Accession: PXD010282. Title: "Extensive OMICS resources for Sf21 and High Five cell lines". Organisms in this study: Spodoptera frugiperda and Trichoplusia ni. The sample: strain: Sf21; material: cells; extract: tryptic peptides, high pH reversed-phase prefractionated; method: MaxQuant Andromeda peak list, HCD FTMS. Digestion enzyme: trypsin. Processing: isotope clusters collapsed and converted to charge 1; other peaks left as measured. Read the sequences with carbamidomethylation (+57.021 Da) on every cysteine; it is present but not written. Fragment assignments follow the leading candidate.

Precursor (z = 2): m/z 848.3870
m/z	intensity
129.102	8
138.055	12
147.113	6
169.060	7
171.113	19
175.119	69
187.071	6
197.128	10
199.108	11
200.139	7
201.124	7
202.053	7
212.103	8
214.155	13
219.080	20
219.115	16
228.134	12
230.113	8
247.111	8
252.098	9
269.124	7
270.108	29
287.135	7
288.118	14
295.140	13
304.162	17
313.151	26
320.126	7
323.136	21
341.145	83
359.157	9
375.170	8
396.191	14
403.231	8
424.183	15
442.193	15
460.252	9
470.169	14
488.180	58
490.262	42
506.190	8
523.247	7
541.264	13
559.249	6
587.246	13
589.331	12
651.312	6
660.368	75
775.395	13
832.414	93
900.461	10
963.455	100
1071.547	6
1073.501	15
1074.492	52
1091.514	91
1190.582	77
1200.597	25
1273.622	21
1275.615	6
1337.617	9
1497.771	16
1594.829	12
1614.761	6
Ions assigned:
b2-H2O	169.060
int AV	171.113
y1	175.119
b2	187.071
int VQ-CO	200.139
int GTA-H2O	212.103
int AM(ox)	219.080
int M(ox)V-CO	219.115
int VQ	228.134
int GTA	230.113
int M(ox)V	247.111
b3-H2O	270.108
y2-NH3	287.135
b3	288.118
y2	304.162
int TAM(ox)	320.126
b4-H2O	341.145
b4	359.157
int M(ox)VQ	375.170
y3	403.231
b5-CH4SO	442.193
b5-H2O	488.180
y4	490.262
b5	506.190
b6-CH4SO	541.264
b6-H2O	587.246
y5	589.331
y6	660.368
y7	775.395
y8	832.414
y9	963.455
y10-H2O	1073.501
y10-NH3	1074.492
y10	1091.514
y11	1190.582
y12-CH4SO	1273.622
y12	1337.617
Peptide: EGTAM(ox)VQMGDAVSVER
Confidence in the match: confident, 99%
Intensity explained: 78% | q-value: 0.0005